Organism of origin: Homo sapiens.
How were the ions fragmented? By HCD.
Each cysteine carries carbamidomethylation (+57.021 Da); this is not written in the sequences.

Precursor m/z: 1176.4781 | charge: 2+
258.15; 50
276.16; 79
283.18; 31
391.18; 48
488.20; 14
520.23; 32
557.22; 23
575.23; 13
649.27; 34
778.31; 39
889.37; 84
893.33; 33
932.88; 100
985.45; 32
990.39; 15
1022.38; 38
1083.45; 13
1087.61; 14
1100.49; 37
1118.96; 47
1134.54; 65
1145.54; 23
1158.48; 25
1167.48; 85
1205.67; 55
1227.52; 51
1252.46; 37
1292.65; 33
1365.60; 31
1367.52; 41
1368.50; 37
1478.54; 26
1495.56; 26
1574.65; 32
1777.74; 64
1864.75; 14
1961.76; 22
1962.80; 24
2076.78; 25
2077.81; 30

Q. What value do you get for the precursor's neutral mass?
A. The expression (m/z − 1.00728) × 2 evaluates to 2350.942 Da.

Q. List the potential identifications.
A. N(+0.98)GSLDSPGKQDTEEDEEEDEK
Estimated probability: 0.99

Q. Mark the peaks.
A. y2 (276.16); y3 (391.18); y4 (520.23); y5 (649.27); y6 (778.31); y7 (893.33); y8 (1022.38); y10 (1252.46); y11 (1367.52); y12 (1495.56); y15 (1777.74); y15(2+) (889.37); y16 (1864.75); y16(2+) (932.88); y17(2+) (990.39); y20(2+) (1118.96); b5 (488.20); b6 (575.23); b10 (985.45); b11 (1100.49); b15 (1574.65); b18 (1961.76); b19 (2076.78); y2-H2O (258.15); y12-NH3 (1478.54); b6-H2O (557.22); b11-NH3 (1083.45); parent-H2O(2+) (1167.48); int. PGK (283.18)

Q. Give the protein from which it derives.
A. Nuclear migration protein nudC (NUDC, Q9Y266), residues 134 to 154.

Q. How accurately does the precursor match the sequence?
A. Calculated m/z: 1176.4777; error: +0.3 ppm.

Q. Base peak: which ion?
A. The peak at m/z 932.88 is the ion y16(2+), which here means the last 16 residues (SPGKQDTEEDEEEDEK), charge 2+.